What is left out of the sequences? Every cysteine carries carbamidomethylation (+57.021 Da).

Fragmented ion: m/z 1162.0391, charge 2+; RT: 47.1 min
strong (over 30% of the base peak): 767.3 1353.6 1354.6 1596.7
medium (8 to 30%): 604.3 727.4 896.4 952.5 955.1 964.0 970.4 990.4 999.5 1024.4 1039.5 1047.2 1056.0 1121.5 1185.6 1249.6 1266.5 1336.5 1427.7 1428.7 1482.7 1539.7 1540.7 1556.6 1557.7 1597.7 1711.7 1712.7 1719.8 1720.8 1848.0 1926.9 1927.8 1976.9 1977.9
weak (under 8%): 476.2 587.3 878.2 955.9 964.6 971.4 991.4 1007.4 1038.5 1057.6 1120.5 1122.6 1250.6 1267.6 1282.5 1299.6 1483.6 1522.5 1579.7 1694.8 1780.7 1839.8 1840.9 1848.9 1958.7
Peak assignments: y4 476.2 | y5 604.3 | y6 767.3 | y7 896.4 | y8 1024.4 | y10 1266.5 | y11 1353.6 | y12 1482.7 | y13 1539.7 | y14 1596.7 | y15 1711.7 | y16 1839.8 | y17 1926.9 | y17(2+) 964.0 | y18(2+) 999.5 | y19(2+) 1056.0 | b7 727.4 | b10 970.4 | b11 1057.6 | b12 1185.6 | b13 1299.6 | b14 1427.7 | b15 1556.6 | b16 1719.8 | b18 1976.9 | y5-NH3 587.3 | y7-H2O 878.2 | y8-NH3 1007.4 | y9-H2O 1120.5 | y10-NH3 1249.6 | y11-NH3 1336.5 | y13-NH3 1522.5 | y14-NH3 1579.7 | y17-H2O(2+) 955.1 | y18-H2O(2+) 990.4 | b10-H2O 952.5 | b11-H2O 1039.5 | b13-NH3 1282.5 | b18-H2O 1958.7 | b10 M+1 971.4 | y10-NH3 M+1 1250.6 | y10 M+1 1267.6 | y11 M+1 1354.6 | b14 M+1 1428.7 | y12 M+1 1483.6 | y13 M+1 1540.7 | b15 M+1 1557.7 | y14 M+1 1597.7 | y15 M+1 1712.7 | b16 M+1 1720.8 | y16 M+1 1840.9 | y17 M+1 1927.8 | b18 M+1 1977.9
Candidates, best first:
1) VILASQN(deam)GGESQNQEYQEAEK	98%
Modified residues: deamidation on N7
Chemical formula: C96H151N27O40
Error: +1.1 ppm
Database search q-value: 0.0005
Protein match: Large ribosomal subunit protein uL22 (rplV, Q601K9)
Residues: 111-131
Species: Mesomycoplasma hyopneumoniae
Order taken from the database: V1-I2, A19-K21

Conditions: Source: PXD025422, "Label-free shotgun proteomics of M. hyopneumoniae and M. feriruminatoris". The study's record names Mesomycoplasma hyopneumoniae 232 and Mycoplasma feriruminatoris. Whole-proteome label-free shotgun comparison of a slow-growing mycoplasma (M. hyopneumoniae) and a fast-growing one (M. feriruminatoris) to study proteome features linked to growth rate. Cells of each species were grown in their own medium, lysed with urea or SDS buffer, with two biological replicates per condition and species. The sample: strain: 232; material: cells; medium: Hayflick medium without glucose with 0.5% sodium pyruvate; time: 48 h growth. Digestion enzyme: trypsin. Mass spectrometer: LTQ Orbitrap Velos. Fragmentation method: CID. Fragment m/z values are accurate only to about 0.5.